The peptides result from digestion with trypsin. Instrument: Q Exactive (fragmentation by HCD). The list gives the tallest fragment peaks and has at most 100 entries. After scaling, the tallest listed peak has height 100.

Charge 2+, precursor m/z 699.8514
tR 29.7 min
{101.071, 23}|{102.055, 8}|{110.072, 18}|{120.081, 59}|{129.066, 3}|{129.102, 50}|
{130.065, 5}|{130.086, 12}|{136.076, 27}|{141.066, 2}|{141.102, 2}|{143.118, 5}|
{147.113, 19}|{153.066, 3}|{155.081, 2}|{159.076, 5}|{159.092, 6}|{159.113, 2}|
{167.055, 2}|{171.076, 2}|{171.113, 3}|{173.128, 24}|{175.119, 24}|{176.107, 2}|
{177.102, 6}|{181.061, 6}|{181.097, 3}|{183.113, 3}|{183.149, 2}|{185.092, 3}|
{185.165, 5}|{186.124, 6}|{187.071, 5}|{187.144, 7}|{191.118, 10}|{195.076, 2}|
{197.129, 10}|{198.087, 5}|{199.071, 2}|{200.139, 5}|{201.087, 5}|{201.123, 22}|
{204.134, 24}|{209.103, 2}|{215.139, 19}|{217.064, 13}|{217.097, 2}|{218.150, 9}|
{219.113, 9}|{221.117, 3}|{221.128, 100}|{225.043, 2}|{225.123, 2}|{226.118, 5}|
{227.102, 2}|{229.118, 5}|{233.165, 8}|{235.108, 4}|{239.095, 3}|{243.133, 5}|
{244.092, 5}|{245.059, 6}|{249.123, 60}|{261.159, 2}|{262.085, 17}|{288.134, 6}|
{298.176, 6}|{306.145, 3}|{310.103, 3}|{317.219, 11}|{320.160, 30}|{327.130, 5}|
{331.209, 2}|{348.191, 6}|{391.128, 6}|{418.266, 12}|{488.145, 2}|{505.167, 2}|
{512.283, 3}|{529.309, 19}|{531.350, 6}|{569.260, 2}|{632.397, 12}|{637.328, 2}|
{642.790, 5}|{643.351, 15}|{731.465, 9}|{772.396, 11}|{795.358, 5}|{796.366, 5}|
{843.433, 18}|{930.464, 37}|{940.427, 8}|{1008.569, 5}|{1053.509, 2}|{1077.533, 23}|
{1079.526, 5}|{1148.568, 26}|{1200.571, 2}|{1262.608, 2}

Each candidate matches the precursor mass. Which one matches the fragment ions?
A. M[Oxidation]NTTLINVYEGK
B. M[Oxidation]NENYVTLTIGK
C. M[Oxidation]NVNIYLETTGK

B. The number of matched b and y ions is 3 for A, 11 for B and 3 for C.

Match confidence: 0.99
Explained peaks: 102.055 = imm(E), 129.102 = y1-H2O, 130.086 = y1-NH3, 136.076 = imm(Y), 147.113 = y1, 186.124 = y2-H2O, 198.087 = b2-CH4SO, 204.134 = y2, 245.059 = b2-NH3, 262.085 = b2, 317.219 = y3, 327.130 = b3-CH4SO, 391.128 = b3, 418.266 = y4, 488.145 = b4-NH3, 505.167 = b4, 531.350 = y5, 632.397 = y6, 731.465 = y7, 1008.569 = y9
Further peaks fit a co-eluting peptide: TFAFSAENPTGVR (2+), giving 175.119 = y1, 249.123 = b2, 320.160 = b3, 331.209 = y3, 529.309 = y5, 643.351 = y6, 772.396 = y7, 843.433 = y8, 930.464 = y9, 1077.533 = y10, 1148.568 = y11